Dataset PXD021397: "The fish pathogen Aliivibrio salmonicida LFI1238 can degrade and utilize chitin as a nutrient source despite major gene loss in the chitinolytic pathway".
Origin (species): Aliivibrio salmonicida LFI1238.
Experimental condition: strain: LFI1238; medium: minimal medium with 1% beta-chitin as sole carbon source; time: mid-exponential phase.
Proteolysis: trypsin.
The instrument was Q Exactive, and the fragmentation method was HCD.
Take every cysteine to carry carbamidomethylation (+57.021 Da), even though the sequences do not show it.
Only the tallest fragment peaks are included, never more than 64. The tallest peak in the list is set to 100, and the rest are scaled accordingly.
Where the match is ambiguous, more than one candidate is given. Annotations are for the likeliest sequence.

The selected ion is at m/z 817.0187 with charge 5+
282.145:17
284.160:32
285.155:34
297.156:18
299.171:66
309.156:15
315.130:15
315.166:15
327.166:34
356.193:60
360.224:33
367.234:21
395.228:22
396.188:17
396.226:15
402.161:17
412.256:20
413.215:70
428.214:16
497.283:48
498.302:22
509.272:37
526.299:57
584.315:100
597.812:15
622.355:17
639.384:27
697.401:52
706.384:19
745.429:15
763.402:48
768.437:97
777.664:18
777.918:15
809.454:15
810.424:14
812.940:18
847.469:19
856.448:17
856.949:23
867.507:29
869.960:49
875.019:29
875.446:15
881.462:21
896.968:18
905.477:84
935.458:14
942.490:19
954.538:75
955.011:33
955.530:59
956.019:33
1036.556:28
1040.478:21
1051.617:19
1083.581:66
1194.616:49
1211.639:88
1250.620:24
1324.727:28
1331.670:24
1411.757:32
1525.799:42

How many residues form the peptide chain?
The peptide is 38 residues long.

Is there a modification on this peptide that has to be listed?
Yes, modified as follows: oxidation on M20.

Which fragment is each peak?
360.224 = y3+ +NVK, 497.283 = y4+ +H, 584.315 = y5+ +S, 697.401 = y6+ +L, 768.437 = y7+ +A, 867.507 = y8+ +V, 954.538 = y9+ +S, 1083.581 = y10+ +E, 1211.639 = y11+ +Q, 1324.727 = y12+ +I, 1411.757 = y13+ +S, 706.384 = y13++, 1525.799 = y14+ +N, 763.402 = y14++, 509.272 = y14+++, 812.940 = y15++ +V, 869.960 = y16++ +N, 905.477 = y17++ +A, 955.011 = y18++ +V, 356.193 = b3+ +NIQ, 413.215 = b4+ +G, 526.299 = b5+ +I, 639.384 = b6+ +I, 1194.616 = y11-NH3+, 597.812 = y11-NH3++, 896.968 = y17-NH3++, 396.188 = b4-NH3+, 622.355 = b6-NH3+, 809.454 = b8-H2O+, 498.302 = a5+, 285.155 = int. VAN, 297.156 = int. NSI-H2O, 299.171 = int. IQG, 315.166 = int. NSI, 412.256 = int. IQGI

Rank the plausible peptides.
NIQGIISTLQAQSEKANDNM(+15.99)VANVNSIQESVALSHNVK, probability 0.99

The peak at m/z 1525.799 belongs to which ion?
You are looking at y14+ at m/z 1525.799, which corresponds to the last 14 residues (NSIQESVALSHNVK), charge 1+.

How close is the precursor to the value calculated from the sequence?
Calculated m/z 817.0182 implies an error of +0.6 ppm.

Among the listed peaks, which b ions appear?
b3, b4, b5 and b6.

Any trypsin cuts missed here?
Uncut after K15; total 1.